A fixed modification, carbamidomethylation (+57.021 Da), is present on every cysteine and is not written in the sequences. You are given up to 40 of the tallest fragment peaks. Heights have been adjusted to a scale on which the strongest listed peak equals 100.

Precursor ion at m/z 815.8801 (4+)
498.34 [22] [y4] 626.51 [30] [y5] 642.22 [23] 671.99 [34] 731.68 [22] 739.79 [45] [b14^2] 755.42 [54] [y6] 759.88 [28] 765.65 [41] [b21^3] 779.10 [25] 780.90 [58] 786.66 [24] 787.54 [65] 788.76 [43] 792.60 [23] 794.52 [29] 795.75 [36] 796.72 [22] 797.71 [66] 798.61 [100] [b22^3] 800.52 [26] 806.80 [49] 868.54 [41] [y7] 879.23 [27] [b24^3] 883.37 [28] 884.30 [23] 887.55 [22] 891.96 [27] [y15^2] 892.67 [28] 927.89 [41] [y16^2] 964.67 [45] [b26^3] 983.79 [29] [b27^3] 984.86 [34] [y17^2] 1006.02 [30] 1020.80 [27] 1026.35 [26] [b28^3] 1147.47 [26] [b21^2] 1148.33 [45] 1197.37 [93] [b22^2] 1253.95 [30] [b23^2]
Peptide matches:
#1 NIHIPNGDADDMNAEASK[+8.0142]YNDVLEQQGQR[+10.0083]	90%
PTMs: a heavy SILAC label on K18 and a heavy SILAC label on R29; Calculated monoisotopic mass: 3259.4919 Da; Precursor mass error: -0.2 ppm; Intensity explained: 48%; Backbone bonds with an ion: 11 of 28; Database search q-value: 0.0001; Protein's organism: Staphylococcus aureus; Neutral mass: 3259.491 Da

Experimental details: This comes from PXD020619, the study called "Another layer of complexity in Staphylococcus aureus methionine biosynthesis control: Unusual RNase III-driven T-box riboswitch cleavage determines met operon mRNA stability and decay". Sample: Staphylococcus aureus subsp. aureus str. Newman. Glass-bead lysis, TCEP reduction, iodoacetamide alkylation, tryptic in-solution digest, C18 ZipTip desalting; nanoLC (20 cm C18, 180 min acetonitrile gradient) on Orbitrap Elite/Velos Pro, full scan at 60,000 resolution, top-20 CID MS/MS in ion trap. Proteins were cut into peptides with trypsin. Fragmentation | CID. The fragment scans are low resolution (about ±0.5 m/z).